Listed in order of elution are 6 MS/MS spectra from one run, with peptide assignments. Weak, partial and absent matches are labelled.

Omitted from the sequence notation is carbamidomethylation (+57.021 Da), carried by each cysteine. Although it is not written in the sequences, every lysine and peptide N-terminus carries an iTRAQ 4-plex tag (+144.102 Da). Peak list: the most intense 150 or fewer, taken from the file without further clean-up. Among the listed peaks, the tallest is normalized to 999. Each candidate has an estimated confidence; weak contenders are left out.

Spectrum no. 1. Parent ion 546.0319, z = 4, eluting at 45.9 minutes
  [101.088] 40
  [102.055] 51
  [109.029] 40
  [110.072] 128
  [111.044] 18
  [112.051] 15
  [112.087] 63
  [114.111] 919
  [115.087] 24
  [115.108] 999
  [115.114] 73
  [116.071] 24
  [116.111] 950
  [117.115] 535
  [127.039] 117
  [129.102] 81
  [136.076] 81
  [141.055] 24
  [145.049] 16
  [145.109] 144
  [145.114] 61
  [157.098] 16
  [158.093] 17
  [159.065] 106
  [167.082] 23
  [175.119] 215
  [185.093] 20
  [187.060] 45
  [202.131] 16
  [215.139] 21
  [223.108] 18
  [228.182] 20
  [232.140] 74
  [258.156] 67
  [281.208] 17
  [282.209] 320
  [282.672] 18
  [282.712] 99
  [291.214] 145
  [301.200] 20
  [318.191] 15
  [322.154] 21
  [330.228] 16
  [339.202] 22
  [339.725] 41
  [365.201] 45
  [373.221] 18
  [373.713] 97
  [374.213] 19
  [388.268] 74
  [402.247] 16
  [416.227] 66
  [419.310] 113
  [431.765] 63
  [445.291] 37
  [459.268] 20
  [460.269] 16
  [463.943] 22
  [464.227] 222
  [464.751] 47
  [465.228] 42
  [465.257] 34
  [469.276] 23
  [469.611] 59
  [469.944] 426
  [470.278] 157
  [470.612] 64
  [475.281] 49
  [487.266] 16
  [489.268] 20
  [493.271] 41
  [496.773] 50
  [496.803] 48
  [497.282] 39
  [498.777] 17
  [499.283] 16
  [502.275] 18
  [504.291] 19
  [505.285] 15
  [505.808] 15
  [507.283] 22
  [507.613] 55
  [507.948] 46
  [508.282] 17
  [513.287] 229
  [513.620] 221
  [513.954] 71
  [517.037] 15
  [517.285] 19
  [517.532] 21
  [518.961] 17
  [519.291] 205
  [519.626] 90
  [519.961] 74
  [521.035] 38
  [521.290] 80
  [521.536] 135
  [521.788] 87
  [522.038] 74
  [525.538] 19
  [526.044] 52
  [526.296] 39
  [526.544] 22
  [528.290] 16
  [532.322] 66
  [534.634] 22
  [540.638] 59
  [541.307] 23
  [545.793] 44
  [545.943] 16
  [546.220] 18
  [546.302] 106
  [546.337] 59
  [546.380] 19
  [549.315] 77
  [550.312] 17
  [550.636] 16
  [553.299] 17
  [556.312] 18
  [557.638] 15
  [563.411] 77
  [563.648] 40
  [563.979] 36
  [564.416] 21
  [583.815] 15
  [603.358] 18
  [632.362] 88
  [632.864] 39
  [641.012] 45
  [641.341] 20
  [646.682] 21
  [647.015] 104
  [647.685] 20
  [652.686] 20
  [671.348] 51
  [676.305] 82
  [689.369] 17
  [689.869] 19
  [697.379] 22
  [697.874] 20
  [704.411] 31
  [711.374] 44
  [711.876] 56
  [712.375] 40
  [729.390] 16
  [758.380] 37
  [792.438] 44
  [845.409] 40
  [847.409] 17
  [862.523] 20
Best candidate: SYS(+79.97)PDGKESPSDKK (0.98)
Intensity explained: 56%
What each peak is:
102.055 → immonium E
114.111 → reporter ion
115.108 → reporter ion
115.114 → reporter ion
116.111 → reporter ion
117.115 → reporter ion
136.076 → immonium Y
145.109 → cleaved tag
232.140 → b1
282.209 → y2++
282.712 → y2++ isotope
291.214 → y1
339.725 → y3++
431.765 → y5++
459.268 → GKE internal
464.227 → b3-H3PO4
465.228 → b3-H3PO4 isotope
469.944 → y9+++
470.278 → y9+++ isotope
470.612 → y9+++ 2nd isotope
475.281 → y6++
521.536 → precursor-H3PO4++++
521.788 → precursor-H3PO4++++ isotope
522.038 → precursor-H3PO4++++ 2nd isotope
540.638 → y11+++
546.302 → GKES internal
563.411 → y2
564.416 → y2 isotope
671.348 → PDGKE internal
676.305 → b5-H3PO4
704.411 → y9++
758.380 → PDGKES internal
862.523 → y5

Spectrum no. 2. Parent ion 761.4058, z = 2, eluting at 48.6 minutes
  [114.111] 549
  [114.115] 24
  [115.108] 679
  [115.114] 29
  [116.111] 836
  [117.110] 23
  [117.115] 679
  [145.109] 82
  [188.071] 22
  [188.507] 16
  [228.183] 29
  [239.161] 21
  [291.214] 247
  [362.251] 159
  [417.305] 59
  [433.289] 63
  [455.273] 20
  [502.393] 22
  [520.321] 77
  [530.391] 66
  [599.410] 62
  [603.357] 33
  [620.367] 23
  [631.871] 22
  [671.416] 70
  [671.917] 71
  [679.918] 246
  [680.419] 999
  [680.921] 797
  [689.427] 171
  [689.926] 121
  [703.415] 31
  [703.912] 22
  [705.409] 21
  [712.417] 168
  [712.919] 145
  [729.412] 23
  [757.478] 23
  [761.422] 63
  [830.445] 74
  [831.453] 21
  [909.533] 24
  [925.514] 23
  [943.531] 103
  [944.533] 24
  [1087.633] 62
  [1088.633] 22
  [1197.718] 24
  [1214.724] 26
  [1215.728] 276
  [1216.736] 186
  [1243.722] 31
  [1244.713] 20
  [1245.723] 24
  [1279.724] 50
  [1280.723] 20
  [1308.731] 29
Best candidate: KLS(+79.97)SAM(+15.99)SAAK (0.75); alternatively KLSS(+79.97)AM(+15.99)SAAK (0.25)
What each peak is for the leading candidate:
114.111 → reporter ion
114.115 → reporter ion
115.108 → reporter ion
115.114 → reporter ion
116.111 → reporter ion
117.110 → reporter ion
117.115 → reporter ion
145.109 → cleaved tag
291.214 → y1
362.251 → y2
417.305 → b1
433.289 → y3
502.393 → a2
520.321 → y4
530.391 → b2
599.410 → b3-H3PO4
603.357 → y5-CH4SO
712.417 → precursor-H3PO4++
712.919 → precursor-H3PO4++ isotope
729.412 → precursor-CH4SO++
757.478 → b5-H3PO4
761.422 → y7-CH4SO

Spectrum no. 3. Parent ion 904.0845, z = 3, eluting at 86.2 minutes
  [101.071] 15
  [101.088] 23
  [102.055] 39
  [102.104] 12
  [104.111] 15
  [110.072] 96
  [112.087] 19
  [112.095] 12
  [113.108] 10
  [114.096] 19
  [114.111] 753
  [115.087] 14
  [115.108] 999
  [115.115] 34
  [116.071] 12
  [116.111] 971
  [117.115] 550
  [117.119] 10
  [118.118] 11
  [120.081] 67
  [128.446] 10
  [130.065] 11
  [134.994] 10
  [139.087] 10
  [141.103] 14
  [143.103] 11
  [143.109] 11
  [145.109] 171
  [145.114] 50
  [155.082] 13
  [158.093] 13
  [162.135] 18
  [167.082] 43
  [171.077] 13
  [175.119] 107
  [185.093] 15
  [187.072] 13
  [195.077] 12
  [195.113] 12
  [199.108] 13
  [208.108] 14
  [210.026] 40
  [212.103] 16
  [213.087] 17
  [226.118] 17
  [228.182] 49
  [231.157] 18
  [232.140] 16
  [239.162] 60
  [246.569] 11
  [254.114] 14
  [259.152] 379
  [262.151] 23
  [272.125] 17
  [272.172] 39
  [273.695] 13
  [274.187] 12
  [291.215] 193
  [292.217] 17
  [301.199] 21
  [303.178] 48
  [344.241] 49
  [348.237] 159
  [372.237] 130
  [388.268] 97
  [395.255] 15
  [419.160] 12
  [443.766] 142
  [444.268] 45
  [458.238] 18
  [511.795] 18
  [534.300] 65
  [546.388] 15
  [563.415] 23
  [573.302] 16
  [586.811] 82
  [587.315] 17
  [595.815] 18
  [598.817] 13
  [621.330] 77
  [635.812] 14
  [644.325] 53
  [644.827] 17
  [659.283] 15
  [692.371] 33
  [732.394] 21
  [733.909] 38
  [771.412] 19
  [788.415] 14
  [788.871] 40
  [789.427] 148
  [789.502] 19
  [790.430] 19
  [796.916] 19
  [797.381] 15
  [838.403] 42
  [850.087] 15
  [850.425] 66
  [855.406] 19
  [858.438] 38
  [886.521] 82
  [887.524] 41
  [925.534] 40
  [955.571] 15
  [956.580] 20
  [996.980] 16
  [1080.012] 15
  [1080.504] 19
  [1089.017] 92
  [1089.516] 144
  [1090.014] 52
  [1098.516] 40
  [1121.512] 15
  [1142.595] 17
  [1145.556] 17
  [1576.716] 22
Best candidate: NLPSSM(+15.99)FVSSDDASRS(+79.97)PASGEGK (0.95)
Intensity explained: 71%
What each peak is:
102.055 → immonium E
112.087 → immonium R-NH3
114.111 → reporter ion
115.108 → reporter ion
115.115 → reporter ion
116.111 → reporter ion
117.115 → reporter ion
117.119 → reporter ion
118.118 → reporter ion isotope
120.081 → immonium F
145.109 → cleaved tag
167.082 → PS-H2O internal
185.093 → PS internal
187.072 → DA internal
231.157 → a1
254.114 → PSS-H2O internal
259.152 → b1
272.125 → PSS internal
274.187 → y1-NH3
291.215 → y1
292.217 → y1 isotope
344.241 → a2
348.237 → y2
372.237 → b2
419.160 → PSSM(+15.99) internal
534.300 → y4
586.811 → y11-H3PO4++
587.315 → y11-H3PO4++ isotope
621.330 → y5
644.325 → y12-H3PO4++
644.827 → y12-H3PO4++ isotope
692.371 → y6
771.412 → y7-H2O
788.871 → y15-H3PO4++
789.427 → y7
790.430 → y7 isotope
838.403 → y16-H3PO4++
858.438 → y8-H3PO4
1576.716 → y15-H3PO4

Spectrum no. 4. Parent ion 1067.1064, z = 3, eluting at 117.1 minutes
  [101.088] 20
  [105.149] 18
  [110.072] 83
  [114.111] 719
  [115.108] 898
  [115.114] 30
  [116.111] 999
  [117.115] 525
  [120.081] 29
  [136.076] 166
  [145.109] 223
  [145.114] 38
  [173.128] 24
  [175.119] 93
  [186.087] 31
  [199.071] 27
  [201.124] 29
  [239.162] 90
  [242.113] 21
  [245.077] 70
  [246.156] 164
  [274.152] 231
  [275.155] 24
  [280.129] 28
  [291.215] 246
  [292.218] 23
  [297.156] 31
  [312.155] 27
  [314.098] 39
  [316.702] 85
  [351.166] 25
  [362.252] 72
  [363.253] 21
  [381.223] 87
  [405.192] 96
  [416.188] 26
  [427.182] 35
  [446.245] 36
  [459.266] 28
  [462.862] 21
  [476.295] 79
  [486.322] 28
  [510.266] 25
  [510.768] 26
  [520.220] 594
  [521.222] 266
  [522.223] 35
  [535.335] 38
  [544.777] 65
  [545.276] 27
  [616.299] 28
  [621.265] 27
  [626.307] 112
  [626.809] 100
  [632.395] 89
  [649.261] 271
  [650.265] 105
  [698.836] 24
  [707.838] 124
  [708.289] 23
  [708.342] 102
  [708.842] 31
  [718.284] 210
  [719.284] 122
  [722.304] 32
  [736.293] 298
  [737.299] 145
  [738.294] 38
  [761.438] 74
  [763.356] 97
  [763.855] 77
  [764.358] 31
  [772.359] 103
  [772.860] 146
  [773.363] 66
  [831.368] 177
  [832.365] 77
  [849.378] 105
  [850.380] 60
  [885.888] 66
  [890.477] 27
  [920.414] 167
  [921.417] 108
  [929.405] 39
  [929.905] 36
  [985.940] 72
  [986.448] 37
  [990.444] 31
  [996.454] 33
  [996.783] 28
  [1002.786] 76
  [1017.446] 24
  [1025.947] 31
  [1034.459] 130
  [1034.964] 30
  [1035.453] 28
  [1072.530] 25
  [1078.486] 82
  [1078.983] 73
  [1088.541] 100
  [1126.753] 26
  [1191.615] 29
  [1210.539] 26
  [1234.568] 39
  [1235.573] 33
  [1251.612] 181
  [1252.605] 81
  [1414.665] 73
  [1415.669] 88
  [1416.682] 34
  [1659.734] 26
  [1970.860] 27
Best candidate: EMDESLANLS(+79.97)EDEYYS(+79.97)EEERNAK (0.99)
Intensity explained: 82%
What each peak is:
114.111 → reporter ion
115.108 → reporter ion
115.114 → reporter ion
116.111 → reporter ion
117.115 → reporter ion
136.076 → immonium Y
145.109 → cleaved tag
173.128 → SL-CO internal
186.087 → AN internal
201.124 → SL internal
245.077 → DE internal
246.156 → a1
274.152 → b1
275.155 → b1 isotope
291.215 → y1
292.218 → y1 isotope
316.702 → y4++
362.252 → y2
363.253 → y2 isotope
381.223 → y5++
405.192 → b2
459.266 → y3-NH3
476.295 → y3
510.266 → y7++
510.768 → y7++ isotope
520.220 → b3
521.222 → b3 isotope
522.223 → b3 2nd isotope
544.777 → y8-H3PO4++
545.276 → y8-H3PO4++ isotope
621.265 → a4
626.307 → y9-H3PO4++
626.809 → y9-H3PO4++ isotope
632.395 → y4
649.261 → b4
650.265 → b4 isotope
707.838 → y10-H3PO4++
708.342 → y10-H3PO4++ isotope
708.842 → y10-H3PO4++ 2nd isotope
718.284 → b5-H2O
719.284 → b5-H2O isotope
736.293 → b5
737.299 → b5 isotope
761.438 → y5
772.359 → y11-H3PO4++
772.860 → y11-H3PO4++ isotope
773.363 → y11-H3PO4++ 2nd isotope
831.368 → b6-H2O
832.365 → b6-H2O isotope
849.378 → b6
850.380 → b6 isotope
890.477 → y6
920.414 → b7
921.417 → b7 isotope
1034.459 → b8
1088.541 → y8-H3PO4
1251.612 → y9-H3PO4
1252.605 → y9-H3PO4 isotope
1414.665 → y10-H3PO4
1415.669 → y10-H3PO4 isotope
1416.682 → y10-H3PO4 2nd isotope

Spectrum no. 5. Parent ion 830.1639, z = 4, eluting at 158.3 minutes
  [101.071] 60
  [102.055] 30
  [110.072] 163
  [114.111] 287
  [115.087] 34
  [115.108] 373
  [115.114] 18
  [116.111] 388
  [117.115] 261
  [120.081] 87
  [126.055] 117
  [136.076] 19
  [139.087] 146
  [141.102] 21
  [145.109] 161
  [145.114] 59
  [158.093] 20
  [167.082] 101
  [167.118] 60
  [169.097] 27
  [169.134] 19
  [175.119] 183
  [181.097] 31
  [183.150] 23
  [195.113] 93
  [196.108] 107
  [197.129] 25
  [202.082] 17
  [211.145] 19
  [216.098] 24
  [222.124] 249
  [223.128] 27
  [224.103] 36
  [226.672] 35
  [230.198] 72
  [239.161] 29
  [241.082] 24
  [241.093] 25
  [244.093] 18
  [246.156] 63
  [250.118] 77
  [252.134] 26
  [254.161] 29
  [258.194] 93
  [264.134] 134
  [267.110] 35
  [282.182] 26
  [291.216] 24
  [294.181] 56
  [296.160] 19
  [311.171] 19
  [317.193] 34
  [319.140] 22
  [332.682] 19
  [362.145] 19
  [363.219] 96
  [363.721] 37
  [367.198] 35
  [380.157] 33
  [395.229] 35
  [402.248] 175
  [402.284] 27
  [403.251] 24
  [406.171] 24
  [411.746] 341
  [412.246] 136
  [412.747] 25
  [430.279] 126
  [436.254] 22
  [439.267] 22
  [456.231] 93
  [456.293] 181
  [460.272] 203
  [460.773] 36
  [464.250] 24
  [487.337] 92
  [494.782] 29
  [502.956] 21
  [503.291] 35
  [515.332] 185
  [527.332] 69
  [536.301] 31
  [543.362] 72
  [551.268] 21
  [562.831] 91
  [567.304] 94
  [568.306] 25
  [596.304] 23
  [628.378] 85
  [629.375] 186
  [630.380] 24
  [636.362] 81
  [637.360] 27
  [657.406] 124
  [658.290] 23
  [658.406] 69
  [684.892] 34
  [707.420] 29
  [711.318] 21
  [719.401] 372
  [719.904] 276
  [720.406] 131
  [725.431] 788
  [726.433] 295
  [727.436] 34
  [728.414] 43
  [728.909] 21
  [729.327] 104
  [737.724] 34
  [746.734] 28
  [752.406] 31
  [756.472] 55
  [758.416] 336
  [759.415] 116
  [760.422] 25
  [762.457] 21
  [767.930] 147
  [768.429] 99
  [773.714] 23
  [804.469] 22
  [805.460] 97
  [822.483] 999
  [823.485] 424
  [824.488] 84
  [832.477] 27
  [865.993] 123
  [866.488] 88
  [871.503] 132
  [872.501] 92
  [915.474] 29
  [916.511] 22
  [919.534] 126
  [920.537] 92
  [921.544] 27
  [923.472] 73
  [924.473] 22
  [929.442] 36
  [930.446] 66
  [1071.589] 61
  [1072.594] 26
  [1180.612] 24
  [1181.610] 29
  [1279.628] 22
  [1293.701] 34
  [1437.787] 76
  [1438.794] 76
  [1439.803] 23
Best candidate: LSGINEIPRPFS(+79.97)PPVTSNTS(+79.97)PPPTAPLAR (0.95)
Intensity explained: 74%
What each peak is:
102.055 → immonium E
114.111 → reporter ion
115.108 → reporter ion
115.114 → reporter ion
116.111 → reporter ion
117.115 → reporter ion
120.081 → immonium F
141.102 → AP-CO internal
145.109 → cleaved tag
158.093 → y1-NH3
167.118 → PP-CO internal
169.097 → AP internal
169.134 → PV-CO internal
175.119 → y1
183.150 → IP-CO internal
195.113 → PP internal
197.129 → PV internal
202.082 → SN internal
211.145 → IP internal
216.098 → NT internal
230.198 → a1
244.093 → NE internal
246.156 → y2
254.161 → PR internal
258.194 → b1
282.182 → APL internal
294.181 → PPV internal
296.160 → PPT internal
363.219 → y7++
363.721 → y7++ isotope
367.198 → PPTA internal
395.229 → PPVT internal
402.248 → b3
403.251 → b3 isotope
411.746 → y8++
412.246 → y8++ isotope
412.747 → y8++ 2nd isotope
439.267 → y4-NH3
456.293 → y4
460.272 → y9++
460.773 → y9++ isotope
464.250 → PPPTA internal
487.337 → a4
494.782 → y10-H3PO4++
515.332 → b4
527.332 → y5
562.831 → b9++
596.304 → PPVTSN internal
628.378 → y6
629.375 → b5
630.380 → b5 isotope
684.892 → b11++
707.420 → y7-H2O
719.401 → b12-H3PO4++
719.904 → b12-H3PO4++ isotope
720.406 → b12-H3PO4++ 2nd isotope
725.431 → y7
726.433 → y7 isotope
727.436 → y7 2nd isotope
758.416 → b6
759.415 → b6 isotope
760.422 → b6 2nd isotope
767.930 → b13-H3PO4++
768.429 → b13-H3PO4++ isotope
804.469 → y8-H2O
805.460 → y8-NH3
822.483 → y8
823.485 → y8 isotope
824.488 → y8 2nd isotope
865.993 → b15-H3PO4++
866.488 → b15-H3PO4++ isotope
871.503 → b7
872.501 → b7 isotope
916.511 → b16-H3PO4++
919.534 → y9
920.537 → y9 isotope
921.544 → y9 2nd isotope
1437.787 → b12-H3PO4
1438.794 → b12-H3PO4 isotope
1439.803 → b12-H3PO4 2nd isotope

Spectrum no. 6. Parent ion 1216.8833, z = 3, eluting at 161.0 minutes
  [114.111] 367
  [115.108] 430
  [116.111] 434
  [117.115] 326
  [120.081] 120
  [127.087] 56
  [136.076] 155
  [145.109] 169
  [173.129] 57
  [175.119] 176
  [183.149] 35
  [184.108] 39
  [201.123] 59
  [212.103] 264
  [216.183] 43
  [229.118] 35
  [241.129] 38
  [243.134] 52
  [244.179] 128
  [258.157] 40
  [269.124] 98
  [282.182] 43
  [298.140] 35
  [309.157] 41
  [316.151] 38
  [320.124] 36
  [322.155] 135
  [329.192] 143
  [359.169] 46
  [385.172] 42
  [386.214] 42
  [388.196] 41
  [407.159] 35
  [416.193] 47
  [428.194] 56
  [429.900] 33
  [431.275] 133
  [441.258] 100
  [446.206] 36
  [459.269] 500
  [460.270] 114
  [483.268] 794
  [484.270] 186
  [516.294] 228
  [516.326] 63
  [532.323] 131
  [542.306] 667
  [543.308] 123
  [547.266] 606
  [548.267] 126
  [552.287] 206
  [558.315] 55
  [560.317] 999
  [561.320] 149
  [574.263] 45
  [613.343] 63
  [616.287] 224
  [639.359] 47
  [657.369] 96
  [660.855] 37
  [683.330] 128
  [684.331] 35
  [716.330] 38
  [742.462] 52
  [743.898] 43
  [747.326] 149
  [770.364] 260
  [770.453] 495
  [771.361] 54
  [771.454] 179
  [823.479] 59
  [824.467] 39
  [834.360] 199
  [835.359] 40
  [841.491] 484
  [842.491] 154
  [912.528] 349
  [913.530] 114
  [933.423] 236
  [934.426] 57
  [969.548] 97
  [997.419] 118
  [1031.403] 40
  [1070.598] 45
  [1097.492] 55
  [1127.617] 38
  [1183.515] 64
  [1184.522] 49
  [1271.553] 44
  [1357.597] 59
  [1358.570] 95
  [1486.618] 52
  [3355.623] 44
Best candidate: VSQTPIAAGTGPNFSLSDLESSSYYSMS(+79.97)PGAM(+15.99)R (0.99)
Intensity explained: 82%
What each peak is:
114.111 → reporter ion
115.108 → reporter ion
116.111 → reporter ion
117.115 → reporter ion
120.081 → immonium F
136.076 → immonium Y
145.109 → cleaved tag
173.129 → SL-CO internal
175.119 → y1
184.108 → PN-CO internal
201.123 → SL internal
212.103 → PN internal
216.183 → a1
229.118 → DL internal
243.134 → LE internal
244.179 → b1
258.157 → y2-CH4SO
269.124 → GPN internal
282.182 → PIA internal
298.140 → LSD-H2O internal
316.151 → LSD internal
322.155 → y2
329.192 → y3-CH4SO
359.169 → PNF internal
386.214 → y4-CH4SO
416.193 → GPNF internal
431.275 → a3
441.258 → b3-H2O
446.206 → PNFS internal
459.269 → b3
460.270 → b3 isotope
483.268 → y5-CH4SO
484.270 → y5-CH4SO isotope
532.323 → a4
542.306 → b4-H2O
543.308 → b4-H2O isotope
547.266 → y5
548.267 → y5 isotope
560.317 → b4
561.320 → b4 isotope
616.287 → y6-H3PO4
639.359 → b5-H2O
657.369 → b5
742.462 → a6
747.326 → y7-H3PO4
770.453 → b6
771.454 → b6 isotope
823.479 → b7-H2O
824.467 → b7-NH3
834.360 → y8-H3PO4
835.359 → y8-H3PO4 isotope
841.491 → b7
842.491 → b7 isotope
912.528 → b8
913.530 → b8 isotope
969.548 → b9
997.419 → y9-H3PO4
1031.403 → y9-CH4SO
1070.598 → b10
1127.617 → b11

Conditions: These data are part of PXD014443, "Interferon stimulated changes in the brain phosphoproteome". Taxonomy: Mus musculus. Sample conditions: material: primary astrocytes; extract: singly phosphorylated peptides; fraction: 2. Proteins were proteolysed with trypsin. Spectrometer: Q Exactive.